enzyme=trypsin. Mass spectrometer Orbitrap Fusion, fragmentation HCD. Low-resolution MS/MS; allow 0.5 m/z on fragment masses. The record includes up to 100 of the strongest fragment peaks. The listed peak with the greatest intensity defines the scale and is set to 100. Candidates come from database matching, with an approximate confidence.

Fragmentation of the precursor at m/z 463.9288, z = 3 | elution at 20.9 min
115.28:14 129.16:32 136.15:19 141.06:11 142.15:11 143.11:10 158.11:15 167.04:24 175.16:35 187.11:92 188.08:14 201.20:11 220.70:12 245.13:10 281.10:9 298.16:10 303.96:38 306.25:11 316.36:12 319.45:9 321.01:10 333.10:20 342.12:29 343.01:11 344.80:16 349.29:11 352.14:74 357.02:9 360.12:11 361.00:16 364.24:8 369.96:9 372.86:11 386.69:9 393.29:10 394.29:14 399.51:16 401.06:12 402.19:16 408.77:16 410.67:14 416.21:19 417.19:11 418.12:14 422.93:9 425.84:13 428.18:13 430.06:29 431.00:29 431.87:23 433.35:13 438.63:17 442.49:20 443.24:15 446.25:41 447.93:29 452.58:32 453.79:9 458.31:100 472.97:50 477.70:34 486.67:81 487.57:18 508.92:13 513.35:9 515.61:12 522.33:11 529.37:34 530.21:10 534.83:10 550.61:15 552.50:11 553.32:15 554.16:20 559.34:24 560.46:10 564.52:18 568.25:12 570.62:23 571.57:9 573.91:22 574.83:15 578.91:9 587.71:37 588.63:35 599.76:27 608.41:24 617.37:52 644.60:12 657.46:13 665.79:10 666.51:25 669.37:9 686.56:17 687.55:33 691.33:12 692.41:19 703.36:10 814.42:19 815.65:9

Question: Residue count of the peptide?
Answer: 11 residues long.

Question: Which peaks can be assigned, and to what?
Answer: 175.16 y1, 333.10 y3, 446.25 y4, 559.34 y5, 687.55 y6, 553.32 y9++, 617.37 y10++, 703.36 b5, 352.14 b5++, 416.21 b6++, 472.97 b7++, 529.37 b8++, 129.16 a1, 608.41 b10++ or y10-H2O++, 458.31 precursor-H2O+++, 560.46 y5 iso1

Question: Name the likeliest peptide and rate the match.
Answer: RQFRDQIIASR
Match probability: 99%

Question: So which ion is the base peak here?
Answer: m/z 458.31 is labelled precursor-H2O+++, which refers to the whole peptide after loss of water.